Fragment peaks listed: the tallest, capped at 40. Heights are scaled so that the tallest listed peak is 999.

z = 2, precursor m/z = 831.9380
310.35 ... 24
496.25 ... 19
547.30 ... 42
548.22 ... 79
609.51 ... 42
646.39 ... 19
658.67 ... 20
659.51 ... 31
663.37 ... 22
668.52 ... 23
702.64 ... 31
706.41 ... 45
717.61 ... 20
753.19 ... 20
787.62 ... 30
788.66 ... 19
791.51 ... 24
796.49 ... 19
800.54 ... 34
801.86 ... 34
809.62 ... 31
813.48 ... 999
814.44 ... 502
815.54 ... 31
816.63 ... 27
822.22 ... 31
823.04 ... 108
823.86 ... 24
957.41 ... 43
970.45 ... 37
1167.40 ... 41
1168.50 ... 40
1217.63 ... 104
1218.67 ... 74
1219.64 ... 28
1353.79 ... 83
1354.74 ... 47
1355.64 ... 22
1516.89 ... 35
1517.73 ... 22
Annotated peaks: [(823.04, "parent-H2O²⁺"), (1217.63, "y10"), (1353.79, "b13"), (1218.67, "y10 isotope"), (1354.74, "b13 isotope"), (706.41, "y6"), (957.41, "b9"), (1167.40, "b11"), (1516.89, "b14"), (800.54, "a8"), (702.64, "y12²⁺"), (310.35, "y2"), (1517.73, "b14 isotope"), (753.19, "y13²⁺"), (496.25, "y4")]
Suggested sequence: ASTSVPEREPISVYK
Probability correct: 0.99
Modified residues: none
Elemental formula: C73H119N19O25
Theoretical neutral mass: 1661.8625 Da
Explained intensity: 25%
Measured neutral mass: 1661.861 Da

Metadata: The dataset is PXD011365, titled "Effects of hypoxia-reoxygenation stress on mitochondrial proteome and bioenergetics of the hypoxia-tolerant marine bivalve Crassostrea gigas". Origin (species): Magallana gigas. The sample: material: gill mitochondria; extract: phosphoprotein-enriched mitochondrial proteins. Digestion: trypsin. Expect fragment mass errors of up to 0.5 m/z.